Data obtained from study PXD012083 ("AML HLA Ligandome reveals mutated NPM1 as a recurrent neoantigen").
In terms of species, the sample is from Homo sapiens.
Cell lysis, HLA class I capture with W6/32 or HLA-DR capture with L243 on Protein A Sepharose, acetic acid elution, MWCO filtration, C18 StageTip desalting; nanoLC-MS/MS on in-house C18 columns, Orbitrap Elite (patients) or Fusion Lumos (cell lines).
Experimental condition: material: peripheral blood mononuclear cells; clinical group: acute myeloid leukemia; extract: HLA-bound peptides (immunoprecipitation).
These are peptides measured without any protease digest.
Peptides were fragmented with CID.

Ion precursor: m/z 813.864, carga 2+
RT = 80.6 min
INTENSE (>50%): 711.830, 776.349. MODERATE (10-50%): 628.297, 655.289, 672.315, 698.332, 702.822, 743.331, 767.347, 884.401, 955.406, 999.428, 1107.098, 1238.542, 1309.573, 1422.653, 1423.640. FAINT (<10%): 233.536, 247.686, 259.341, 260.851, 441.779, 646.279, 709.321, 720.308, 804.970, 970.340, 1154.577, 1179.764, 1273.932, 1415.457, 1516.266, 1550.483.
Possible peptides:
1. GDRLGEDPDPDAAIEG - probable, 90%
Modifications: none | Matched intensity: 77% | Backbone bonds with an ion: 7 of 15 | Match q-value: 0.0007 | Source protein: Prothrombin (F2, P00735) | Location: 301-316 | Species: Bos taurus | Measured neutral mass: 1625.713 Da
Annotated peaks:
711.830 → b14²⁺
776.349 → b15²⁺
743.331 → b7
955.406 → b9
655.289 → b13²⁺
884.401 → y9
672.315 → y7
1309.573 → b13
1238.542 → b12
628.297 → b6
767.347 → b15-H2O²⁺
1422.653 → b14
702.822 → b14-H2O²⁺
999.428 → y10
646.279 → b13-H2O²⁺